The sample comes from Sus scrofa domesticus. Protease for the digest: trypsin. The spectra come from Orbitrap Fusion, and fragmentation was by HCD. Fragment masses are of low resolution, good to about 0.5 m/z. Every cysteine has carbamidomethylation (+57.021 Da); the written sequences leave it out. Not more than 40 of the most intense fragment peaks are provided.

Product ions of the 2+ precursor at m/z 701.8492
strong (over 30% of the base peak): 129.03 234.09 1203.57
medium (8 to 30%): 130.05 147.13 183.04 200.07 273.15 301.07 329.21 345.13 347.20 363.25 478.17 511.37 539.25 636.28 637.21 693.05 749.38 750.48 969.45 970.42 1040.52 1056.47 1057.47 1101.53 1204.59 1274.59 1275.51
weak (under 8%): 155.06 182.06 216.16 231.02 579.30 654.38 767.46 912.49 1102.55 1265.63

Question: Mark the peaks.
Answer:
147.13: y1
234.09: y2
363.25: y3
478.17: y4
579.30: y5
636.28: y6
749.38: y7
912.49: y8
969.45: y9
1056.47: y10
1203.57: y11
1274.59: y12
200.07: b2
347.20: b3
654.38: b6
767.46: b7
1040.52: b10
129.03: y1-H2O
216.16: y2-H2O
345.13: y3-H2O
182.06: b2-H2O
183.04: b2-NH3
329.21: b3-H2O
693.05: p-H2O^2
637.21: y6 iso1
750.48: y7 iso1
970.42: y9 iso1
1057.47: y10 iso1
1204.59: y11 iso1
1275.51: y12 iso1

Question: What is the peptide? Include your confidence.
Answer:
1. KAFSGYLGTDESK 99%

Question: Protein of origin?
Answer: S-formylglutathione hydrolase (ESD, Q9GJT2), residues 186 to 198 (not unique: other genes encoding it, 7).